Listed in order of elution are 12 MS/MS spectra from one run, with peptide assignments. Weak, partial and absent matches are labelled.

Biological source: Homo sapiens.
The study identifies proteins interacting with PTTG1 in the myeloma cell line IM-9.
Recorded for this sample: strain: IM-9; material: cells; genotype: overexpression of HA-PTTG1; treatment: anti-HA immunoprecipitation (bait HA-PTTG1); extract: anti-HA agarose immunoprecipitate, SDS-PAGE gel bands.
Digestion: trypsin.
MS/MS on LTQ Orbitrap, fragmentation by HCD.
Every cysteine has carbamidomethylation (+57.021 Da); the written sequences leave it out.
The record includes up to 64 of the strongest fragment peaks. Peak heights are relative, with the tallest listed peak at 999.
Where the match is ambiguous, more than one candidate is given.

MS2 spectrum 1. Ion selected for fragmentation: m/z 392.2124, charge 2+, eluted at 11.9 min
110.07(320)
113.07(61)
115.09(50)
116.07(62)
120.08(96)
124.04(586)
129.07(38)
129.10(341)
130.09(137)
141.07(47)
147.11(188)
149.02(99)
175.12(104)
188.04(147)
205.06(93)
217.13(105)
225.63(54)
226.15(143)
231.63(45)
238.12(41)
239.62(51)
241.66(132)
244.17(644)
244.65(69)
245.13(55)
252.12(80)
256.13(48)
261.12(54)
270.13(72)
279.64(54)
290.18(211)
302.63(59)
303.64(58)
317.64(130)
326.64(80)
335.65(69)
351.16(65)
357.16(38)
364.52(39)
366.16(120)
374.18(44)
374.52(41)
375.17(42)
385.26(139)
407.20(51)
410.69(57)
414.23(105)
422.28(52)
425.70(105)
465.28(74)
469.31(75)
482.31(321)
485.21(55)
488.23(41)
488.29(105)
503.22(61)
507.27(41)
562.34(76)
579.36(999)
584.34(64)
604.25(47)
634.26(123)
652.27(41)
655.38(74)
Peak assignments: 175.12 y1 +R; 385.26 y3 +PL; 482.31 y4 +P; 241.66 y4^2+; 579.36 y5 +P; 290.18 y5^2+; 205.06 b2 +GM(ox); 465.28 y4-NH3; 562.34 y5-NH3; 141.07 b2-CH4SO; 238.12 b3-CH4SO
Best candidate: GM(ox)PPPLR
Estimated confidence: 0.60
Next best: nothing close

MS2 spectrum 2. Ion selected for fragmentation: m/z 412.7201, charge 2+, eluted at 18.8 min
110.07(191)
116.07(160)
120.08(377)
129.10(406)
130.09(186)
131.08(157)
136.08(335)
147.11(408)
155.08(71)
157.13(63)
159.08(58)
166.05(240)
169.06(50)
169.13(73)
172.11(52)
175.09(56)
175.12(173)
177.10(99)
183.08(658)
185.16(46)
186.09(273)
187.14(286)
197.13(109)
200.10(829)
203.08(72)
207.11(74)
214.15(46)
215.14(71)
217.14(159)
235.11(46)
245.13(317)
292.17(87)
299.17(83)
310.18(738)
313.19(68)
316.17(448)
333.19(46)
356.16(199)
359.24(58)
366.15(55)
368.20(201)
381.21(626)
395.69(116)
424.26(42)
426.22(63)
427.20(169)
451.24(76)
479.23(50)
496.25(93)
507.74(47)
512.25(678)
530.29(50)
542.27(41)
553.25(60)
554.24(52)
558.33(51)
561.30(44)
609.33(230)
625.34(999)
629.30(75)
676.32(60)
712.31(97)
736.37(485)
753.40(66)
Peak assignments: 147.11 y1 +K; 310.18 y2 +Y; 381.21 y3 +A; 512.25 y4 +M; 625.34 y5 +I; 753.40 y6 +Q; 200.10 b2 +AQ; 313.19 b3 +I; 129.10 y1-H2O; 130.09 y1-NH3; 292.17 y2-H2O; 736.37 y6-NH3; 183.08 b2-NH3; 426.22 b4-H2O; 427.20 b4-NH3; 172.11 a2; 175.09 internal MA-CO; 203.08 internal MA; 207.11 internal AY-CO; 217.14 internal IM-CO; 235.11 internal AY; 245.13 internal IM; 316.17 internal IMA; 366.15 internal MAY; 479.23 internal IMAY; 136.08 Y immonium
Best candidate: AQIMAYK
Estimated confidence: 0.95
Next best: nothing close
Elemental formula: C37H61N9O10S; Theoretical neutral mass: 823.4262 Da; Species: Homo sapiens

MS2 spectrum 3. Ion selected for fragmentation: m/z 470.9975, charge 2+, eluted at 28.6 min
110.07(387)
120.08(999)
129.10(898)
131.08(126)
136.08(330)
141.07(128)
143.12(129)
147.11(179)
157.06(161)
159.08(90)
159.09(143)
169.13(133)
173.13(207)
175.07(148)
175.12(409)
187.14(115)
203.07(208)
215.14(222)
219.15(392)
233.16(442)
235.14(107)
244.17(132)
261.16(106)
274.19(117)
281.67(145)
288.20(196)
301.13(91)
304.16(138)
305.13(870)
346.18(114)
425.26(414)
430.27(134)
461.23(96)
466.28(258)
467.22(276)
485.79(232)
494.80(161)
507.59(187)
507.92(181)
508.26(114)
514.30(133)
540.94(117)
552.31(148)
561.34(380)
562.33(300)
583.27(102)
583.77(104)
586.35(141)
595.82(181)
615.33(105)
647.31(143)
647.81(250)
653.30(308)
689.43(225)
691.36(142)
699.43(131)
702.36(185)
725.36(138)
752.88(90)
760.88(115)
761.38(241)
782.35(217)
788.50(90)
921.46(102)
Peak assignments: nothing assigned
Best candidate: no reliable match

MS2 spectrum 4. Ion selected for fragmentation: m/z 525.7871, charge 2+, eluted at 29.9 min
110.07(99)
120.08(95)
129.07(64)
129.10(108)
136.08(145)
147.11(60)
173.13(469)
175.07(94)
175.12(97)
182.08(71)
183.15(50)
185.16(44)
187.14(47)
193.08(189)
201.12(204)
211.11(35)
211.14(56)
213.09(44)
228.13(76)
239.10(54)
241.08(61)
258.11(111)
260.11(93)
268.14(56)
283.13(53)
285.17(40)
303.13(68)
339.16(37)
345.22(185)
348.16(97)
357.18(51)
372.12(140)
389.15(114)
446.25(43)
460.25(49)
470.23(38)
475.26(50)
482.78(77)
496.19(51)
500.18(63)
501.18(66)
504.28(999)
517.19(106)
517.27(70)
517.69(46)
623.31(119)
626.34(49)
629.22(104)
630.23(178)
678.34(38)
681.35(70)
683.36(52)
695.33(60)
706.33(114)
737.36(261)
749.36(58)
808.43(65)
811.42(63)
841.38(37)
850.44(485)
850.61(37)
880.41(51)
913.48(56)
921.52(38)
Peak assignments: 175.12 y1 +R; 460.25 y4 +DVA; 623.31 y5 +Y; 737.36 y6 +N; 850.44 y7 +I; 475.26 y8^2+ +V; 201.12 b2 +TV; 173.13 a2; 136.08 Y immonium
Best candidate: TVINYDVAR
Estimated confidence: 0.90
Next best: nothing close
Elemental formula: C46H75N13O15; Theoretical neutral mass: 1049.5506 Da; Species: Homo sapiens

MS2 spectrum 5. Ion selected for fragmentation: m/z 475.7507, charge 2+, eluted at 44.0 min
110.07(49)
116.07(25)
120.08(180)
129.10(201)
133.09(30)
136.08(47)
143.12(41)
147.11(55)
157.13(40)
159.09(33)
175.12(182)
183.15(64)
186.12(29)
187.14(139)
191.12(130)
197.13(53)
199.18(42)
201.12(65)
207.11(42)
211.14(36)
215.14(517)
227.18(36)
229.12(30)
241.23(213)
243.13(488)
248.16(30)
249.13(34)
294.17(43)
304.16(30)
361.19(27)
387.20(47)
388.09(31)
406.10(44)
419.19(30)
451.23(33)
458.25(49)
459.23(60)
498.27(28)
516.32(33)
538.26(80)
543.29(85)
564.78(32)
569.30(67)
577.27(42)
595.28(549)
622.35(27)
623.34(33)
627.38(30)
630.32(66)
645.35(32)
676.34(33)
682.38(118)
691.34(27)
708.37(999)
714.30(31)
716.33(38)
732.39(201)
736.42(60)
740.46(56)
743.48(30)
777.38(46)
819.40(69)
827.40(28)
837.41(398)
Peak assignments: nothing assigned
Best candidate: none found

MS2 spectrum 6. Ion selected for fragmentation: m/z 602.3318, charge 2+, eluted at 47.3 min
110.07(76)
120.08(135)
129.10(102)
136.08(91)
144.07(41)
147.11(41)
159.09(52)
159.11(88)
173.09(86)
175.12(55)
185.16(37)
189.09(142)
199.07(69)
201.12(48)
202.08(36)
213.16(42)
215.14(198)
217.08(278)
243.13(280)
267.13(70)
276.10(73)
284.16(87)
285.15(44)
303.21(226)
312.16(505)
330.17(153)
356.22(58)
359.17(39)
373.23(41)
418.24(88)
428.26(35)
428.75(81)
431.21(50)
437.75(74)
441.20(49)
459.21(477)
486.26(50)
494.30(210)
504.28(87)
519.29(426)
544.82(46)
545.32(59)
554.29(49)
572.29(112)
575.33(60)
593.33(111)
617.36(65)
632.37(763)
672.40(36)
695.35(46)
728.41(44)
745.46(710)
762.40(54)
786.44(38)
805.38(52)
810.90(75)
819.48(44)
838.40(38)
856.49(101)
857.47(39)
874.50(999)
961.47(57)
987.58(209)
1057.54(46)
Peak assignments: 147.11 y1 +K; 632.37 y5; 745.46 y6 +I; 373.23 y6^2+; 874.50 y7 +E; 437.75 y7^2+; 243.13 b2 +EL; 330.17 b3 +S; 459.21 b4 +E; 572.29 b5 +I; 129.10 y1-H2O; 856.49 y7-H2O; 857.47 y7-NH3; 428.75 y7-H2O^2+; 312.16 b3-H2O; 441.20 b4-H2O; 554.29 b5-H2O; 215.14 a2; 431.21 a4; 593.33 precursor-H2O^2+; 189.09 internal SE-CO; 199.07 internal SE-H2O; 201.12 internal LS; 217.08 internal SE; 486.26 internal ISER
Best candidate: ELSEISERLK
Estimated confidence: 0.85
Next best: nothing close
Elemental formula: C51H90N14O19; Theoretical neutral mass: 1202.6507 Da; Species: Homo sapiens

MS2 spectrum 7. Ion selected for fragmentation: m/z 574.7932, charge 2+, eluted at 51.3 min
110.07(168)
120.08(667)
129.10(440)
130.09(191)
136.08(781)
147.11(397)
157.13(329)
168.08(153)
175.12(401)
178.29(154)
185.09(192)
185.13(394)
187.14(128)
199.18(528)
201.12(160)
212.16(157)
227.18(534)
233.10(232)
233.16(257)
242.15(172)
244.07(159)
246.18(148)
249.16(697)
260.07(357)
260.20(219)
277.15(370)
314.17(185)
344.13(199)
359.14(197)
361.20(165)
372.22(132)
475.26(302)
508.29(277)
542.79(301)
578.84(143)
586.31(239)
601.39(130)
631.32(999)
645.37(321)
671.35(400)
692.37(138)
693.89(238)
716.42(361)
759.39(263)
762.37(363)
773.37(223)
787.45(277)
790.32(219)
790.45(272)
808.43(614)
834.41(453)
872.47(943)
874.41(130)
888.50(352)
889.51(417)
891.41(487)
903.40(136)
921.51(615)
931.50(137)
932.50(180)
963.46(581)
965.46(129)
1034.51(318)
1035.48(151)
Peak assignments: 147.11 y1 +K; 260.20 y2 +L; 601.39 y5 +VIE; 716.42 y6 +D; 787.45 y7 +A; 888.50 y8 +T; 129.10 y1-H2O; 130.09 y1-NH3; 344.13 b3-H2O; 233.10 a2
Best candidate: EMTADVIELK
Estimated confidence: 0.90
Next best: nothing close
Elemental formula: C49H85N11O18S; Theoretical neutral mass: 1147.5795 Da; Species: Homo sapiens

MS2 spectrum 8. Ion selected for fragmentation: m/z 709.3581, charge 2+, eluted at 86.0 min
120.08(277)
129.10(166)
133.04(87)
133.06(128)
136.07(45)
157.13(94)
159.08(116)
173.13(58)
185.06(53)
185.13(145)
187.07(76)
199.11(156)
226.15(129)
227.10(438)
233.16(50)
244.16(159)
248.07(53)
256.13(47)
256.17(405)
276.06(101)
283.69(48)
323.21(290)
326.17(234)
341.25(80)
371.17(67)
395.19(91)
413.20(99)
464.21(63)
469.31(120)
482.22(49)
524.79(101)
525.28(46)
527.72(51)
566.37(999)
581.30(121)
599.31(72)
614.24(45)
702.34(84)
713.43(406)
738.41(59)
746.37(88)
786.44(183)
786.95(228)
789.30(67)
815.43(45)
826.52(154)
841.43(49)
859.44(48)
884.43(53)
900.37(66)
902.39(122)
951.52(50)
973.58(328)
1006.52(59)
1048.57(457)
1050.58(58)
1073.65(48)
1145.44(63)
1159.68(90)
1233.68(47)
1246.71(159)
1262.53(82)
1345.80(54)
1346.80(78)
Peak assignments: nothing assigned
Best candidate: no reliable match

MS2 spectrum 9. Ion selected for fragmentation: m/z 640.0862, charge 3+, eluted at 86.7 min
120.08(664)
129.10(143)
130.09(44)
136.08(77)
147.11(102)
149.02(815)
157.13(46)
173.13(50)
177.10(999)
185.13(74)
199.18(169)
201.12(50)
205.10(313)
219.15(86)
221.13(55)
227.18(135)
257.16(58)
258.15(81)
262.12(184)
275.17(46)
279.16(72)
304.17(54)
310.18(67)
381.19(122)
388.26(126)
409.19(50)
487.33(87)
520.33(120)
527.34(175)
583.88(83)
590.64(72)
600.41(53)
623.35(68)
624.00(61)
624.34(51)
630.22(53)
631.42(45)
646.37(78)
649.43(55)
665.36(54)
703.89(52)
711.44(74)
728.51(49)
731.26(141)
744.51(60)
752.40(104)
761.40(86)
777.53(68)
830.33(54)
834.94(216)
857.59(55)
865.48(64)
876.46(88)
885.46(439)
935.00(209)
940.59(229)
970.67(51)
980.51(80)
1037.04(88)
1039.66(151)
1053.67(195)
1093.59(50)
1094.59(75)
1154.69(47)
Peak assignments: nothing assigned
Best candidate: no peptide assigned

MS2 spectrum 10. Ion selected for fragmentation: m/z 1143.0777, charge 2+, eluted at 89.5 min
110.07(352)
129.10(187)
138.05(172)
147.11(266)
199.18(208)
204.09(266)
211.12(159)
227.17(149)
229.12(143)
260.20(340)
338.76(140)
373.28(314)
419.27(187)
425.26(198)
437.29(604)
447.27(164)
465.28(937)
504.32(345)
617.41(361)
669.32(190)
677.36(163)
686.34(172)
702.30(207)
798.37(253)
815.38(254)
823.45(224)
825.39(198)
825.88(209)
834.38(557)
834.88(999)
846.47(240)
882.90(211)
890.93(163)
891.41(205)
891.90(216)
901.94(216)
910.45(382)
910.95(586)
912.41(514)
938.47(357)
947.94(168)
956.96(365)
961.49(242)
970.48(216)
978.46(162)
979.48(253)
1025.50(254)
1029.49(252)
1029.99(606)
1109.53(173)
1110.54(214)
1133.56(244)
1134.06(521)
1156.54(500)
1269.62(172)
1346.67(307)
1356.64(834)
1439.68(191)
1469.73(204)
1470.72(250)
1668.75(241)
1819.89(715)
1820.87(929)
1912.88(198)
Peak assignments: nothing assigned
Best candidate: none found

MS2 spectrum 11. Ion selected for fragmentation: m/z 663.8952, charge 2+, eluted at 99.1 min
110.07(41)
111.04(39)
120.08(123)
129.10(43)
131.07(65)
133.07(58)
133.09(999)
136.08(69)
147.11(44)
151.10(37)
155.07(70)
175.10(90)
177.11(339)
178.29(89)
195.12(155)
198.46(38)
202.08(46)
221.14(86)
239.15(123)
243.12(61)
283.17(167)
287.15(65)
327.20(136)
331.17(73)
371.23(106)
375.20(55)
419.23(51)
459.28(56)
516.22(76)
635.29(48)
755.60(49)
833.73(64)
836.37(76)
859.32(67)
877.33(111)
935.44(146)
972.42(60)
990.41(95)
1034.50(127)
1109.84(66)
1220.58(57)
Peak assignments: nothing assigned
Best candidate: unknown

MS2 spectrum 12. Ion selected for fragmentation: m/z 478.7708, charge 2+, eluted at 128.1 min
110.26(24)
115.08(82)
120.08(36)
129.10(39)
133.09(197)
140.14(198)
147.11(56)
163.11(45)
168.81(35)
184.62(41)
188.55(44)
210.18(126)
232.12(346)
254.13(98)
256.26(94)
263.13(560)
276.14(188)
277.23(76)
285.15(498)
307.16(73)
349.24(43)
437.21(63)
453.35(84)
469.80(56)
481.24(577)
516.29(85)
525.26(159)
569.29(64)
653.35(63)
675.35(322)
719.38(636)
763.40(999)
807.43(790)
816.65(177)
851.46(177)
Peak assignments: nothing assigned
Best candidate: no confident match